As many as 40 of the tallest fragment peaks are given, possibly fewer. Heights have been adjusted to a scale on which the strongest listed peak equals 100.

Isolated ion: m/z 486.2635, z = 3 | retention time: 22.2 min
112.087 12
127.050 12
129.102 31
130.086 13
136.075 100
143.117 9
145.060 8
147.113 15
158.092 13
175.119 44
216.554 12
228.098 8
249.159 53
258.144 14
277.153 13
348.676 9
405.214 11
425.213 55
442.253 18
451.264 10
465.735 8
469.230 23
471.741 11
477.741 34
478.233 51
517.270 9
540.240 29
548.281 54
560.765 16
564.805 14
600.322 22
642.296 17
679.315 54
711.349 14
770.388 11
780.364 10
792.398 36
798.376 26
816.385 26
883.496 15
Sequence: SGLASSAPAKSPGAQK
Est. probability: 0.90
Modifications: none
Molecular formula: C61H105N19O22
Calculated monoisotopic mass: 1455.7682 Da
Precursor mass error: +0.4 ppm
Explained intensity: 17%
Bond coverage: 5 of 15
Measured neutral mass: 1455.769 Da
Termini: one end was not made by the enzyme
Residues whose order the peaks leave open: S1-G2, S5-A7, P8-Q15
Peaks accounted for: 127.050 is b2-H2O | 129.102 is y1-H2O | 130.086 is y1-NH3 | 145.060 is b2 | 147.113 is y1 | 258.144 is b3 | 442.253 is y9++ | 564.805 is y12++ | 600.322 is y13++ | 883.496 is y9

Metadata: The biological material was derived from Mus musculus. The sample: strain: NRAS-mutated mouse melanoma cells; material: cultured melanoma cells; medium: HAM F-12 with 10% fetal bovine serum; extract: anti-ARAF immunoprecipitation, on-bead tryptic digest. The protein sample was treated with trypsin for digestion. The mass spectrometer used was Q Exactive HF-X, with HCD as the fragmentation method.